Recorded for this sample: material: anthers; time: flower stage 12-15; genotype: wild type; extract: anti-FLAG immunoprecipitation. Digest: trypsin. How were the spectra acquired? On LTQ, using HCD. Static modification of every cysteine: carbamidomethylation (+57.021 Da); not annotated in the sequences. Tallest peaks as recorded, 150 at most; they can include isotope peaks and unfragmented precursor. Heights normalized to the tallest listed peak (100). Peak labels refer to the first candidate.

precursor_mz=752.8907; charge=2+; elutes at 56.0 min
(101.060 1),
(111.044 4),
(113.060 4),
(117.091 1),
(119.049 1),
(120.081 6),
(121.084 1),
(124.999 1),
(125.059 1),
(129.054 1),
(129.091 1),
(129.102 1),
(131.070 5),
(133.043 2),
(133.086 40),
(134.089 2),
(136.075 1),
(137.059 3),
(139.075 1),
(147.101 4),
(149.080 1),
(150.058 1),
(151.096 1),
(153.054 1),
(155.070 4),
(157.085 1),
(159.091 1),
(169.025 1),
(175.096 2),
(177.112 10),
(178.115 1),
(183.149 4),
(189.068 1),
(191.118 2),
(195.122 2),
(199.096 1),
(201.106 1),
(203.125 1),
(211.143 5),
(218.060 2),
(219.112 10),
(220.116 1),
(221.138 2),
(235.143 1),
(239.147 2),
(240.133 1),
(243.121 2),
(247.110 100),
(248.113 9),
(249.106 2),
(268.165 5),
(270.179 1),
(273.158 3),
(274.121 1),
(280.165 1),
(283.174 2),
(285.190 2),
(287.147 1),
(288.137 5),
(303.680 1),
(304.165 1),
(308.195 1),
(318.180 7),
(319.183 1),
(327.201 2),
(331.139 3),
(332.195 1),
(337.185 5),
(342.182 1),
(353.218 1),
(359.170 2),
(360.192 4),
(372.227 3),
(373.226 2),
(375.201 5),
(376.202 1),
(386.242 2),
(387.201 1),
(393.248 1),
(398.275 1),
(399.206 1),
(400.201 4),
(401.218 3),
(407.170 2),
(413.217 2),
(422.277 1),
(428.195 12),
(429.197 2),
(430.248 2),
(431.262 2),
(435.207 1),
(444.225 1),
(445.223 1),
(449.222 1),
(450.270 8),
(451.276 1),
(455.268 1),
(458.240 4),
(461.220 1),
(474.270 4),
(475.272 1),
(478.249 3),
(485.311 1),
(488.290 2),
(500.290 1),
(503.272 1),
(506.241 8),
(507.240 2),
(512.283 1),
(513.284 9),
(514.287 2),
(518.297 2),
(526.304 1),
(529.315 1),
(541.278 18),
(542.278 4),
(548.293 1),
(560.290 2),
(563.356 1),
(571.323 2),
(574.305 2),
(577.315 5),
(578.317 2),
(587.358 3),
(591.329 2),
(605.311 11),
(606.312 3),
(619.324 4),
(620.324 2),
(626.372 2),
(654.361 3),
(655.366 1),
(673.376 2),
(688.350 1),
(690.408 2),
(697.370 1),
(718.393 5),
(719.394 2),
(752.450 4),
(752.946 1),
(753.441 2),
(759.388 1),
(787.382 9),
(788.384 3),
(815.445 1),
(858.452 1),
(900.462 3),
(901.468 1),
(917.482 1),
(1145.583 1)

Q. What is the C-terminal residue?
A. Methionine (M)

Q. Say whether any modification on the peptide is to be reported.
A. No, nothing to report.

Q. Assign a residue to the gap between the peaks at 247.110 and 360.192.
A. The two peaks differ by 113.082; this matches leucine or isoleucine (L/I), residue mass 113.084.

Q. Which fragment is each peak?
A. [(150.058, "y1"), (247.110, "y2"), (360.192, "y3"), (787.382, "y7"), (900.462, "y8"), (219.112, "b2"), (318.180, "b3"), (449.222, "b4"), (506.241, "b5"), (605.311, "b6"), (718.393, "b7"), (815.445, "b8"), (1145.583, "b11"), (342.182, "y3-H2O"), (191.118, "a2"), (478.249, "a5"), (577.315, "a6"), (268.165, "int. PLG"), (270.179, "int. GVI"), (288.137, "int. VMG"), (401.218, "int. MGVI"), (428.195, "int. PLGC"), (444.225, "int. LGCL"), (541.278, "int. PLGCL"), (120.081, "imm F"), (133.043, "imm C(cam)"), (121.084, "imm F+i"), (220.116, "b2+i"), (248.113, "y2+i"), (319.183, "b3+i"), (429.197, "int. PLGC+i"), (542.278, "int. PLGCL+i"), (578.317, "a6+i"), (606.312, "b6+i"), (719.394, "b7+i"), (788.384, "y7+i"), (901.468, "y8+i")]

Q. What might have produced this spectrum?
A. FAVMGVIPLGCLPM
Posterior probability: 0.99